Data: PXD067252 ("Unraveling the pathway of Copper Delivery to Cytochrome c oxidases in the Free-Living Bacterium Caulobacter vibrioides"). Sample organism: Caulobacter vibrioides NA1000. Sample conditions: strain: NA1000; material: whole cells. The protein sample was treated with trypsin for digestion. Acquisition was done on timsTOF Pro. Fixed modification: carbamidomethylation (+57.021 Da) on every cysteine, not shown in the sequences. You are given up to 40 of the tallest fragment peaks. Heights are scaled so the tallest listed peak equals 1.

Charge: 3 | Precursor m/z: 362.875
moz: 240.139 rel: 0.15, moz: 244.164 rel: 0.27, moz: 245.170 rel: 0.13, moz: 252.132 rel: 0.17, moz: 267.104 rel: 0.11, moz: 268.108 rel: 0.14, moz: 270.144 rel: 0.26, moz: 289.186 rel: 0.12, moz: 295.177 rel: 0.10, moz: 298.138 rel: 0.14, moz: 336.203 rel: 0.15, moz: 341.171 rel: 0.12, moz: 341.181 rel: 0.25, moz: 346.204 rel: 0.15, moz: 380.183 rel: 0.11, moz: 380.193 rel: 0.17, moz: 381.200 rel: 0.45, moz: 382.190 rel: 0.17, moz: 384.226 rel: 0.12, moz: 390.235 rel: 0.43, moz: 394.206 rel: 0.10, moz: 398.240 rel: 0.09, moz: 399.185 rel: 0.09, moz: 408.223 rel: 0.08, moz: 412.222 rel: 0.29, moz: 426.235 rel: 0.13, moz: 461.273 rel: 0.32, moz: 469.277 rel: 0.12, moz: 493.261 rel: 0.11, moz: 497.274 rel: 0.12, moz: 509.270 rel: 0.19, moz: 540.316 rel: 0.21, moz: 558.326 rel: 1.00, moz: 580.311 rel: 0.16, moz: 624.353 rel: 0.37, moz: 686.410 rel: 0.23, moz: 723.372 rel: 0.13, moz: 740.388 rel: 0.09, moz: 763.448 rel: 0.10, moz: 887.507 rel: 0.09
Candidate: LYPLAGLDPK [55%]
Annotation:
moz: 240.139 rel: 0.15 id: unknown, moz: 244.164 rel: 0.27 id: y2, moz: 245.170 rel: 0.13 id: unknown, moz: 252.132 rel: 0.17 id: unknown, moz: 267.104 rel: 0.11 id: unknown, moz: 268.108 rel: 0.14 id: unknown, moz: 270.144 rel: 0.26 id: unknown, moz: 289.186 rel: 0.12 id: unknown, moz: 295.177 rel: 0.10 id: unknown, moz: 298.138 rel: 0.14 id: unknown, moz: 336.203 rel: 0.15 id: unknown, moz: 341.171 rel: 0.12 id: unknown, moz: 341.181 rel: 0.25 id: y3-H2O, moz: 346.204 rel: 0.15 id: unknown, moz: 380.183 rel: 0.11 id: unknown, moz: 380.193 rel: 0.17 id: unknown, moz: 381.200 rel: 0.45 id: unknown, moz: 382.190 rel: 0.17 id: unknown, moz: 384.226 rel: 0.12 id: unknown, moz: 390.235 rel: 0.43 id: unknown, moz: 394.206 rel: 0.10 id: unknown, moz: 398.240 rel: 0.09 id: unknown, moz: 399.185 rel: 0.09 id: unknown, moz: 408.223 rel: 0.08 id: unknown, moz: 412.222 rel: 0.29 id: unknown, moz: 426.235 rel: 0.13 id: unknown, moz: 461.273 rel: 0.32 id: unknown, moz: 469.277 rel: 0.12 id: b4-H2O, moz: 493.261 rel: 0.11 id: unknown, moz: 497.274 rel: 0.12 id: unknown, moz: 509.270 rel: 0.19 id: unknown, moz: 540.316 rel: 0.21 id: b5-H2O, moz: 558.326 rel: 1.00 id: b5, moz: 580.311 rel: 0.16 id: unknown, moz: 624.353 rel: 0.37 id: unknown, moz: 686.410 rel: 0.23 id: unknown, moz: 723.372 rel: 0.13 id: unknown, moz: 740.388 rel: 0.09 id: unknown, moz: 763.448 rel: 0.10 id: unknown, moz: 887.507 rel: 0.09 id: unknown